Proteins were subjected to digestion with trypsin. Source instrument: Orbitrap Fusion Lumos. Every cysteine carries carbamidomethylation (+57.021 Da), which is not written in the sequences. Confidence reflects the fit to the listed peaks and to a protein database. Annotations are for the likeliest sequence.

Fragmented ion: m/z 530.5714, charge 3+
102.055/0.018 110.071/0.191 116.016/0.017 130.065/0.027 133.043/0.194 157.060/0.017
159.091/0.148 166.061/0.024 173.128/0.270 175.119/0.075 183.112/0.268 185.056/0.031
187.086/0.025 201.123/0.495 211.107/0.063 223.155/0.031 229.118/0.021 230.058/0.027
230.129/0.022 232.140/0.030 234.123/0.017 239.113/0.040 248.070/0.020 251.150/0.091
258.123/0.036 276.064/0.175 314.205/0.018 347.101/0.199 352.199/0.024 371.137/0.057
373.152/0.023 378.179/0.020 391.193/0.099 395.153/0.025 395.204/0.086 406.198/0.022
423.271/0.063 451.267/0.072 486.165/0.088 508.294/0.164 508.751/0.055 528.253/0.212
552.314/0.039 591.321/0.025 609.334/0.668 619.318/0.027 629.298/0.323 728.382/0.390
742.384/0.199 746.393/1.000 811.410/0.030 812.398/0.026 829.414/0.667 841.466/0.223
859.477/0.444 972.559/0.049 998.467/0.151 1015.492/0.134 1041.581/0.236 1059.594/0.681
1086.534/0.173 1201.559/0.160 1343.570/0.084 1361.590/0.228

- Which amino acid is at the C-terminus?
  Residue: arginine (R).

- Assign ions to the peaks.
  175.119 [y1 +R] | 391.193 [y3 +SE] | 528.253 [y4 +H] | 629.298 [y5 +T] | 742.384 [y6 +L] | 829.414 [y7 +S] | 1015.492 [y8 +W] | 1086.534 [y9 +A] | 1201.559 [y10 +D] | 1361.590 [y11 +C] | 229.118 [b2 +EV] | 811.410 [y7-H2O] | 998.467 [y8-NH3] | 1343.570 [y11-H2O] | 211.107 [b2-H2O] | 371.137 [b3-H2O] | 486.165 [b4-H2O] | 102.055 [a1] | 201.123 [a2] | 347.101 [internal CDA] | 352.199 [internal LTH] | 373.152 [internal DAW] | 110.071 [immonium H] | 133.043 [immonium C(cam)] | 159.091 [immonium W]

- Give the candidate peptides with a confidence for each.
  EVCDAWSLTHSER
Reliability: high, 99%

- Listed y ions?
  y1, y3, y4, y5, y6, y7, y8, y9, y10 and y11.

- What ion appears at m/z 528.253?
  The annotation at m/z 528.253 is y4, which stands for the last 4 residues (HSER), charge 1+.

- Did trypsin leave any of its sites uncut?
  The peptide contains none.